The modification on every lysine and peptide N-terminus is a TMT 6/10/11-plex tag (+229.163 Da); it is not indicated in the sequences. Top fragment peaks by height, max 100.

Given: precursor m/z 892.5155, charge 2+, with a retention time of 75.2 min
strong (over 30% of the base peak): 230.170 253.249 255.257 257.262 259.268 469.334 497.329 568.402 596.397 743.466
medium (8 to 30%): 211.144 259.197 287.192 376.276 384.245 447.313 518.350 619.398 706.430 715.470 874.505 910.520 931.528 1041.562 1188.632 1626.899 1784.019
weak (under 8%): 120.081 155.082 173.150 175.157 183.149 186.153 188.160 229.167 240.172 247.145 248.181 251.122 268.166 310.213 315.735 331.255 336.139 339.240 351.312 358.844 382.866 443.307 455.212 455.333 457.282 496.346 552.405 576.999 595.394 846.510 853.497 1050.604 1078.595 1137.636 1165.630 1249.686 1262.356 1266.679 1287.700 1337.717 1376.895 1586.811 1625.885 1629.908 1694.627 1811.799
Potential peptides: {"GPLVFMGFSTAAK": "99%"}
Modifications: only the fixed ones; Elemental formula: C78[13C]8H136N16[15N]2O20S; Theoretical neutral mass: 1783.0108 Da; Matched intensity: 59%; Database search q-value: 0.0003; Taxon: Pisum sativum; Order not shown by the fragments: none
Peak annotations: y1 (376.276), y2 (447.313), y3 (518.350), y4 (619.398), y5 (706.430), y6 (853.497), y7 (910.520), y8 (1041.562), y9 (1188.632), y10 (1287.700), b1 (287.192), b2 (384.245), b3 (497.329), b4 (596.397), b5 (743.466), b6 (874.505), b7 (931.528), b8 (1078.595), b9 (1165.630), b10 (1266.679), b11 (1337.717), a1 (259.197), a3 (469.334), a4 (568.402), a5 (715.470), a6 (846.510), a8 (1050.604), a9 (1137.636), precursor (1784.019), int. PL-CO (183.149), int. PL (211.144), int. VF (247.145), int. PLV (310.213), int. FMG (336.139), int. PLVF (457.282), immonium F (120.081), whole tag (230.170)

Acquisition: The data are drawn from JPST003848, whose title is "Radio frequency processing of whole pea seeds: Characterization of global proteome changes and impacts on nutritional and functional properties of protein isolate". Organism(s): Lathyrus oleraceus subsp. oleraceus. The sample: material: seed protein isolate. Peptides were produced with trypsin as the protease. Instrument = Q Exactive.